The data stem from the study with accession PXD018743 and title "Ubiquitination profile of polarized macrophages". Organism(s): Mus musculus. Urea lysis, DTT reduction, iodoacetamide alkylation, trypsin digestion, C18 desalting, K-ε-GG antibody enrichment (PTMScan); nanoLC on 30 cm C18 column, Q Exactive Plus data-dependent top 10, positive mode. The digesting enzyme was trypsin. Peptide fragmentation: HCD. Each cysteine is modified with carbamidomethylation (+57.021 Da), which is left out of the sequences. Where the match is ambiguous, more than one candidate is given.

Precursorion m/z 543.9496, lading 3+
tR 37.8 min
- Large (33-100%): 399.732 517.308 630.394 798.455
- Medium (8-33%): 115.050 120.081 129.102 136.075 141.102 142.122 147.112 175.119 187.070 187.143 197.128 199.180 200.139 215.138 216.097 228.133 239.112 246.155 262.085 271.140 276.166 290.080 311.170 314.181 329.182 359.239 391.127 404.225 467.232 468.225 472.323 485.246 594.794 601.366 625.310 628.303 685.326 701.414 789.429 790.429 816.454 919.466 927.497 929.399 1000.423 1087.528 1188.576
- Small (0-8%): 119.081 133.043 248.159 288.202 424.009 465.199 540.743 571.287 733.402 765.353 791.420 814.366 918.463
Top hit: LTNITCEPGNK[GG]LR
Confidence: near certain, 99%
Formula: C67H116N22O23S
Calculated monoisotopic mass: 1628.8304 Da
Mass error: -2.1 ppm
Intensity explained: 36%
Protein match: AI607873 protein (Ifi207, B2RWU7)
Organism: Mus musculus
Neutral mass: 1628.827 Da
Peak labels:
133.043,C(cam) immonium
175.119,y1
187.143,a2
197.128,b2-H2O
215.138,b2
288.202,y2
311.170,b3-H2O
314.181,y4-NH3^2
329.182,b3
391.127,TCE internal
399.732,y6^2
594.794,y9^2
685.326,b6-H2O
798.455,y6
814.366,b7-H2O
927.497,y7
1087.528,y8
1188.576,y9